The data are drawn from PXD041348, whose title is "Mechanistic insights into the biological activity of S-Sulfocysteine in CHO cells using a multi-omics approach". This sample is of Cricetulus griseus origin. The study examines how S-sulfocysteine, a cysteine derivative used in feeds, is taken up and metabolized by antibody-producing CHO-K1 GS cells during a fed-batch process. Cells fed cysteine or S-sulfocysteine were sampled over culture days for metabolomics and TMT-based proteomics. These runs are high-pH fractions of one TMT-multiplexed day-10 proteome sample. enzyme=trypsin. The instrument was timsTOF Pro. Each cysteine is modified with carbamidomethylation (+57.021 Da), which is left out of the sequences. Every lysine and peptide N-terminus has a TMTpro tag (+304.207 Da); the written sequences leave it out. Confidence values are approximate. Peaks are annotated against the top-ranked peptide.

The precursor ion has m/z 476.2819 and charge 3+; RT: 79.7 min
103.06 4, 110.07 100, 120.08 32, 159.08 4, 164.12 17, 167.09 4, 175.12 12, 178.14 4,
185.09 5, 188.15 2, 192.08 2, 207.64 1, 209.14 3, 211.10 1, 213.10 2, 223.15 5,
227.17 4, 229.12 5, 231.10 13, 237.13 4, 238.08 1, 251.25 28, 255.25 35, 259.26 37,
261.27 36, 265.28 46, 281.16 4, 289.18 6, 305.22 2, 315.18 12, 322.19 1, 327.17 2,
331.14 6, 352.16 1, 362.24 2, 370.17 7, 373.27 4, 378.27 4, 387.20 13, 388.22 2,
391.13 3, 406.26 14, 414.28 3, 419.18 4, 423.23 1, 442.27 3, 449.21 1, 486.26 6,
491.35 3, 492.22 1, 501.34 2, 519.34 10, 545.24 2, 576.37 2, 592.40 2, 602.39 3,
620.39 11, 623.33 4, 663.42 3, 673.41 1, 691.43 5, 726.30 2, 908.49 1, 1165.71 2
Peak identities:
110.07 → immonium H
175.12 → y1
322.19 → internal ALH
370.17 → y3-17
378.27 → a1
387.20 → y3
406.26 → b1
449.21 → internal HVPD
486.26 → y4
491.35 → a2
501.34 → b2-18
519.34 → b2
592.40 → a3
602.39 → b3-18
620.39 → b3
623.33 → y5
673.41 → b4-18
691.43 → b4
908.49 → y8
Rank 1: TITALHVPDR
Estimated probability: 0.99
Close rivals: nothing close
Modified residues: only the fixed ones
Elemental formula: C57[13C]7H108N16[15N]2O18
Calculated monoisotopic mass: 1425.8265 Da
Measured neutral mass: 1425.824 Da
Residues the ladder does not order: P8-D9